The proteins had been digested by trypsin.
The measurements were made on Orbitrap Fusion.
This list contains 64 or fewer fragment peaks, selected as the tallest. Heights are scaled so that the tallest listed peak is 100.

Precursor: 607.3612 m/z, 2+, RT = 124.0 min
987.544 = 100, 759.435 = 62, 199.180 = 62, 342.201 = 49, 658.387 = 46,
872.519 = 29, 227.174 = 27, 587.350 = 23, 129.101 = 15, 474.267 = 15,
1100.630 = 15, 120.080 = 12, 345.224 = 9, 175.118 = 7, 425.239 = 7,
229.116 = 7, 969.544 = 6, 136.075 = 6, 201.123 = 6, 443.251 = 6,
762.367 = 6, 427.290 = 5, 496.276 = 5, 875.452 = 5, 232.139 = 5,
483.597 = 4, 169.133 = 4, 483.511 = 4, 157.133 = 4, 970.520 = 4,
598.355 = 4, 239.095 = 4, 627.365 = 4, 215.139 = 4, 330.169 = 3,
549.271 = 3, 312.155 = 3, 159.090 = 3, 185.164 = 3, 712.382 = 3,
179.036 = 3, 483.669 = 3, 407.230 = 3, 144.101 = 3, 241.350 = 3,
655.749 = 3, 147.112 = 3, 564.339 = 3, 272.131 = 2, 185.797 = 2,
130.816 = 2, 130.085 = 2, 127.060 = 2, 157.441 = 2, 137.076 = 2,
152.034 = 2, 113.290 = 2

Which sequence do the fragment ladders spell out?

For precursor m/z 607.3612 and charge 2+: neutral mass 1212.708 Da.

y series, read from the C-terminus, starting from water plus a proton (19.018):
y1 175.118: +156.100 = R
y2 232.139: +57.021 = G
y3 345.224: +113.085 = L/I
y4 474.267: +129.043 = E
y5 587.350: +113.083 = L/I
y6 658.387: +71.037 = A
y7 759.435: +101.048 = T
y8 872.519: +113.084 = L/I
y9 987.544: +115.025 = D
y10 1100.630: +113.086 = L/I
Step from the last y ion to MH+: 113.09 = L/I

For the b series, read from the N-terminus and start from a proton (1.007):
b2 227.174: +226.167 = possibly L/I + L/I
b3 342.201: +115.027 = D
b ion 627.365: +285.164 = a mass that would fit V + W

Answer: the peptide is ILDLTALELGR, with calculated mass 1212.708 Da. These steps cannot tell L from I.

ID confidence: almost certain, 99%
Interpreted peaks:
175.118,y(1)
232.139,y(2)
345.224,y(3)
474.267,y(4)
587.350,y(5)
658.387,y(6)
759.435,y(7)
872.519,y(8)
987.544,y(9)
1100.630,y(10)
227.174,b(2)
342.201,b(3)
627.365,b(6)
970.520,y(9)-NH3
199.180,a(2)
598.355,prec-H2O^2
201.123,int LD-CO
215.139,int LT
229.116,int LD
443.251,int LDLT